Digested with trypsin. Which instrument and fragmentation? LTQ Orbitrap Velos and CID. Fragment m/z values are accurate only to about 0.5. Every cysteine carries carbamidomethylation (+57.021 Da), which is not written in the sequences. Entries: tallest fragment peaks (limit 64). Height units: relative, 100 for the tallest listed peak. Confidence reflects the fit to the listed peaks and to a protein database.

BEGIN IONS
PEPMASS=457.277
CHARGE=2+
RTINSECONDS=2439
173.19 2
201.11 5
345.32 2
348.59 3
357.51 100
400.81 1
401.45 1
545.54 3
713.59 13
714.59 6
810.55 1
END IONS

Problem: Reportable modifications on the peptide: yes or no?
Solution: Nope.

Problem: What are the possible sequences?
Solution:
  ISPASLVAR - very high

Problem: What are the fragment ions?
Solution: 173.19 a2, 201.11 b2, 345.32 y3, 348.59 y7-H2O++, 357.51 y7++, 545.54 y5, 713.59 y7, 714.59 y7 M+1

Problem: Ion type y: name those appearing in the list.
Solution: y3, y5 and y7.

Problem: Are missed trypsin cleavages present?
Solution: The peptide contains none.

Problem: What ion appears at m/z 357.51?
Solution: m/z: 357.51 | Ion: y7++ | Description: the last 7 residues (PASLVAR), charge 2+

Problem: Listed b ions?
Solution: b2.